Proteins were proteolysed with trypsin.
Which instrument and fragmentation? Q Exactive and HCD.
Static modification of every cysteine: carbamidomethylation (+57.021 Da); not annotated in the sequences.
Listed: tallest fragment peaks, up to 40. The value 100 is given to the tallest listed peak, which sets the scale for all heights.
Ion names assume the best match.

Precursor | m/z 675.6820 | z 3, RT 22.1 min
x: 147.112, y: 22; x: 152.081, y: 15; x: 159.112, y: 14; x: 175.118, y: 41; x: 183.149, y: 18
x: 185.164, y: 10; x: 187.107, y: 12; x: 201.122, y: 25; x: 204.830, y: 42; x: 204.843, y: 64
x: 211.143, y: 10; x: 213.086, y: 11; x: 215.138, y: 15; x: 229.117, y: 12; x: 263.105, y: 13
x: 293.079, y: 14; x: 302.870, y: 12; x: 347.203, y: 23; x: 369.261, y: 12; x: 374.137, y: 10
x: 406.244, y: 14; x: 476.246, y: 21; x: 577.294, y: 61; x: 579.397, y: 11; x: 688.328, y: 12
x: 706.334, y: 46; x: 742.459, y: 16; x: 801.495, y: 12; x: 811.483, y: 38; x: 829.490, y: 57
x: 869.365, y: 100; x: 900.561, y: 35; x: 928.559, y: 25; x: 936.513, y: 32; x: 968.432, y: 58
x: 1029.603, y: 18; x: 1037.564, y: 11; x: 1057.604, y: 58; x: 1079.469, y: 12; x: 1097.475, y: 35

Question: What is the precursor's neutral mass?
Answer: Multiplying (m/z − 1.00728) by 3 gives a neutral mass of 2024.024 Da.

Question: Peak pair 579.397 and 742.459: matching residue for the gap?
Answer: The spacing of 163.062 matches tyrosine (Y), whose residue mass is 163.063.

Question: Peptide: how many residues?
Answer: The peptide is 17 residues long.

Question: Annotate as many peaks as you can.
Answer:
* 175.12 = y1 +R
* 347.20 = y3 +TA
* 476.25 = y4 +E
* 577.29 = y5 +T
* 706.33 = y6 +E
* 869.37 = y7 +M[Dioxidation]
* 968.43 = y8 +V
* 1097.48 = y9 +E
* 369.26 = b3 +LVR
* 579.40 = b5 +PL
* 742.46 = b6 +Y
* 829.49 = b7 +S
* 928.56 = b8 +V
* 1057.60 = b9 +E
* 688.33 = y6-18
* 1079.47 = y9-18
* 811.48 = b7-18
* 406.24 = b7-18^2+
* 185.16 = a2
* 801.50 = a7
* 900.56 = a8
* 1029.60 = a9
* 159.11 = internal SV-28
* 183.15 = internal PL-28
* 187.11 = internal SV
* 201.12 = internal VE-28
* 211.14 = internal PL
* 229.12 = internal VE
* 263.11 = internal VM[Dioxidation]
* 293.08 = internal M[Dioxidation]E

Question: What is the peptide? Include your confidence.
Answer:
* LVRPLYSVEVM[Dioxidation]ETETAR | 0.90